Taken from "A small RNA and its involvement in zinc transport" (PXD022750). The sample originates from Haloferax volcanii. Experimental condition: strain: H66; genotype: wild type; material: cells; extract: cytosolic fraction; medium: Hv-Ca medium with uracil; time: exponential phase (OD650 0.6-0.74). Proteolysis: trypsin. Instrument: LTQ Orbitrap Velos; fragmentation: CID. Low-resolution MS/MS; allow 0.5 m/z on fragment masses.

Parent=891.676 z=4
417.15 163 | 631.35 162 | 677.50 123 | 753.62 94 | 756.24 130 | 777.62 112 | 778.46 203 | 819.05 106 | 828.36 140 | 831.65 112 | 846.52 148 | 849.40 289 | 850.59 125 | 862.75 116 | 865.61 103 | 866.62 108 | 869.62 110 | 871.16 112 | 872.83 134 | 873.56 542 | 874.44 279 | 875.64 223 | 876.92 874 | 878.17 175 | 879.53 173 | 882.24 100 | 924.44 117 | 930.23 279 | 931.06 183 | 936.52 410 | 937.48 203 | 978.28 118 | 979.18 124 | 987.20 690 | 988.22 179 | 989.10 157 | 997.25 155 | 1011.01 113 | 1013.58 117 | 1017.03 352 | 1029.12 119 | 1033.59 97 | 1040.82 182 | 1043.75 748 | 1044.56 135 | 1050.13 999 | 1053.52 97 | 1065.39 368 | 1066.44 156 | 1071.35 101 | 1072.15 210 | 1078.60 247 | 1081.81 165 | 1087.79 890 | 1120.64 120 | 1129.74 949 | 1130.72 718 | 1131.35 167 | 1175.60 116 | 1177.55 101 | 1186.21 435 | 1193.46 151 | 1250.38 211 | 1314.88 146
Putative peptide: VRVDGNDPAFSADEKEEILGDLQESAM[+15.9949]DVIER 0.99
Formula: C149H239N41O58S; Calculated monoisotopic mass: 3562.6733 Da; Backbone bonds with an ion: 15 of 31; Protein: Malate dehydrogenase (mdh, Q9P9L2); Position in protein: 187-218; Protein's organism: Haloferax volcanii; Stretches of unproven order: V1-D7, P8-A9, F10-I18, E31-R32
Peak assignments:
mz,ion
417.15,y3
631.35,y5
756.24,b7
778.46,y6
849.40,y7
850.59,y7 M+1
876.92,b24^3
924.44,b9
936.52,y8
937.48,y8 M+1
987.20,b18^2
1017.03,b28^3
1043.75,b19^2
1050.13,b29^3
1053.52,b10-18
1065.39,y9
1066.44,y9 M+1
1072.15,b20^2
1087.79,b30^3
1129.74,b21^2
1175.60,y10-18
1186.21,b22^2
1193.46,y10
1250.38,b23^2
1314.88,b24^2